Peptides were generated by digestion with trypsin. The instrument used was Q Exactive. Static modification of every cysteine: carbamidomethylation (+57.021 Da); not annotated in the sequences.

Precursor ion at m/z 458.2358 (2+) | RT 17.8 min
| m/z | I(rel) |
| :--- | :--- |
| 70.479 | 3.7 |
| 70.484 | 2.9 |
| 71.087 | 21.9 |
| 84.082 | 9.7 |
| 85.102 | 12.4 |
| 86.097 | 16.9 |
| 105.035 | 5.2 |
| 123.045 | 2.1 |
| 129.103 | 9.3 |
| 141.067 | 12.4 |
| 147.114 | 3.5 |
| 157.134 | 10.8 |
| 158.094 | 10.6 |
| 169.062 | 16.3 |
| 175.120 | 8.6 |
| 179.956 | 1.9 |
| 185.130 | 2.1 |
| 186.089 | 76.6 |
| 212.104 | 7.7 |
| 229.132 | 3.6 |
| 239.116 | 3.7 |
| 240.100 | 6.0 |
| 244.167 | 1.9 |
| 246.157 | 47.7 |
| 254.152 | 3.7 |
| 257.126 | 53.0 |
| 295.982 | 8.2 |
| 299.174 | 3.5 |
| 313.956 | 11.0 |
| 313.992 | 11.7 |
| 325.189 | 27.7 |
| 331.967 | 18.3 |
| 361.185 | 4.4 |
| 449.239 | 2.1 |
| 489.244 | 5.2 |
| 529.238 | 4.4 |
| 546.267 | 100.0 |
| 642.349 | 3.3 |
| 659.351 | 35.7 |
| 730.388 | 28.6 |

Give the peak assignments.
86.097	L/I immonium
157.134	int AI-CO
158.094	a2
169.062	b2-NH3
175.120	y1
185.130	int AI
186.089	b2
229.132	a3
239.116	b3-H2O
240.100	b3-NH3
246.157	y2
257.126	b3
299.174	int NAI
361.185	y3
489.244	y4
529.238	y5-NH3
546.267	y5
659.351	y6
730.388	y7

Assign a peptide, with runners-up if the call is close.
ANAIGQDAR, probability 0.99